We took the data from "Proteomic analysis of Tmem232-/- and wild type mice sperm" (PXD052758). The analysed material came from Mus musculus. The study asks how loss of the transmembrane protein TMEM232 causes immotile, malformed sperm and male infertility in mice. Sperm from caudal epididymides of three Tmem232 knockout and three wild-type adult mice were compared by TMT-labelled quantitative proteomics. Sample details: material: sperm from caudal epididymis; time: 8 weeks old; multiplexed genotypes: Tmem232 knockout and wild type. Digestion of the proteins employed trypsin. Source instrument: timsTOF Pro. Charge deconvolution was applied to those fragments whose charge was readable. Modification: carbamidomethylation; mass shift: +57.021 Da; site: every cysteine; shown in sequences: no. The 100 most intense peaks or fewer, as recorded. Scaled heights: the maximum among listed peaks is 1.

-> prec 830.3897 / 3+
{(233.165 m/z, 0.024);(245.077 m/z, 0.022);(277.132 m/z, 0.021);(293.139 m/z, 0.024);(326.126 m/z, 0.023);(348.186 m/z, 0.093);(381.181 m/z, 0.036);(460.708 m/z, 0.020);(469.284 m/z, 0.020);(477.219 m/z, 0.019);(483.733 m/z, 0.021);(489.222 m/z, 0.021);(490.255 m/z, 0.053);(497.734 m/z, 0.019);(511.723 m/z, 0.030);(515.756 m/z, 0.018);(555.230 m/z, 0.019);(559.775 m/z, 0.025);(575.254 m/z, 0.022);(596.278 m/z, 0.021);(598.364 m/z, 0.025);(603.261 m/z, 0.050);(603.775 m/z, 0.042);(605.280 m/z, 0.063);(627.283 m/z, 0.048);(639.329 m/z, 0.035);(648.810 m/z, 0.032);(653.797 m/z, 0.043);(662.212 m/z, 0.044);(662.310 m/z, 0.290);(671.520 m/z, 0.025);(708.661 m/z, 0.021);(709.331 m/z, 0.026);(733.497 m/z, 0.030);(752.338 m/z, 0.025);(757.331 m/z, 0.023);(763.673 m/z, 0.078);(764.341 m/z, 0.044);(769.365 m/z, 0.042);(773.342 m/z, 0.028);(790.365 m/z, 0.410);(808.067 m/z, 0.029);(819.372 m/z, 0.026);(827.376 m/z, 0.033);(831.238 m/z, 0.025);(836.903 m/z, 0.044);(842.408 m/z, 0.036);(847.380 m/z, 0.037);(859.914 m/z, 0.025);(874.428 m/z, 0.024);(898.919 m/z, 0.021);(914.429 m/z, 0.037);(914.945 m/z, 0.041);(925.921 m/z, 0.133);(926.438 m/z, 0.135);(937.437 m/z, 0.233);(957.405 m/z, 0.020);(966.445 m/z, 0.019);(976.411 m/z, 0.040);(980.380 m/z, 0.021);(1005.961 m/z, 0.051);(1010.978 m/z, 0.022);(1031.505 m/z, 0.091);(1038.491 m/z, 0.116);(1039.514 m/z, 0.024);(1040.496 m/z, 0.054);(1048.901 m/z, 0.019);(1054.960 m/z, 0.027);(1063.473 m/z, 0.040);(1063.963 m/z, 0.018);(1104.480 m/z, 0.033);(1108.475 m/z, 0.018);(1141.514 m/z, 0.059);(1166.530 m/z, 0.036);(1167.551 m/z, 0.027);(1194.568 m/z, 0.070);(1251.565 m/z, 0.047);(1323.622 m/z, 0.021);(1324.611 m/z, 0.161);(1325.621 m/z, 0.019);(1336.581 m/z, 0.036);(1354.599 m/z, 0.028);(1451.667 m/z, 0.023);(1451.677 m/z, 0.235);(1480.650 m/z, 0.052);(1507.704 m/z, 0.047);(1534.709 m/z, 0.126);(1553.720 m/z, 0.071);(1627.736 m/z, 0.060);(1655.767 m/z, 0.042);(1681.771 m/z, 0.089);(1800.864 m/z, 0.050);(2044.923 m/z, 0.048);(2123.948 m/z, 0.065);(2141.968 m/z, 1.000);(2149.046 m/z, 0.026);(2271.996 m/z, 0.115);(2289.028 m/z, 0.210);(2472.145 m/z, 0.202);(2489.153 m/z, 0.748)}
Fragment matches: 245.077 [int DE], 348.186 [b3], 460.708 [y8-NH3 2+], 490.255 [y4], 575.254 [y10-NH3 2+], 605.280 [y5], 639.329 [b6], 662.310 [y6], 773.342 [y7-NH3], 790.365 [y7], 914.429 [b16 2+], 925.921 [y16 2+], 937.437 [y8], 1031.505 [b10], 1038.491 [y9], 1108.475 [b20 2+], 1166.530 [y10], 1194.568 [b11], 1323.622 [b12], 1451.667 [b13], 1534.709 [b14-H2O], 1681.771 [b15-H2O], 2044.923 [y18], 2123.948 [y19-H2O], 2141.968 [y19], 2271.996 [y20-NH3], 2289.028 [y20], 2489.153 [parent]
Plausible peptides: {"SLFPGHPHSAYEQTFQGDESVR": "very high"}
Modifications: none; Chemical formula: C110H157N31O36; Mass error: +2.6 ppm; Cleavages seen: 14 of 21; Precursor neutral mass: 2488.147 Da; Order not shown by the fragments: S1-L2, G5-H6, P7-A10, E19-S20, V21-R22